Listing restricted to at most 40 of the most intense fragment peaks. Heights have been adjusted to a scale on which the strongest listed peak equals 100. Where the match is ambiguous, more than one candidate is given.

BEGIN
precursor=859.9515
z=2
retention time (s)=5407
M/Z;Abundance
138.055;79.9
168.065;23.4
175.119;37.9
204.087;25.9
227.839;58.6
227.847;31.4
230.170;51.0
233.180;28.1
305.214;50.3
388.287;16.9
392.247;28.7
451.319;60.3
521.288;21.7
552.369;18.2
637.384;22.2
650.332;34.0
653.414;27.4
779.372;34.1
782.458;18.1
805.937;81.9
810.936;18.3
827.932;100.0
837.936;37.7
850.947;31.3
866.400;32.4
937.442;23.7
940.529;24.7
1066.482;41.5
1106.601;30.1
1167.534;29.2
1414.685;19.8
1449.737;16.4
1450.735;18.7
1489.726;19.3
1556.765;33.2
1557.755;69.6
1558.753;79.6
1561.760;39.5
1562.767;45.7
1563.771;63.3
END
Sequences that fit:
#1 [TMTpro]-SEEESAETTK[TMTpro] | 0.99
Formula: C59[13C]14H121N13[15N]4O29 | Explained intensity: 31% | Backbone bonds with an ion: 9 of 9 | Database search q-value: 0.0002 | Protein match: ATP-dependent RNA helicase DDX18 (DDX18, Q9NVP1) | Location: 136-145 | Organism: Homo sapiens | Residues whose order the peaks leave open: none
Assignments:
y1	451.32
whole tag	305.21
b7	1066.48
b4	779.37
b3	650.33
b5	866.40
precursor-H2O^2	850.95
b8	1167.53
b1	392.25
y3	653.41
y6	940.53
b6	937.44
b2	521.29
y2	552.37
y4	782.46

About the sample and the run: The sample comes from Homo sapiens. Sample details: method: TMTpro 18-plex, Orbitrap HCD MS2. Digested with trypsin. Peptide fragmentation: HCD.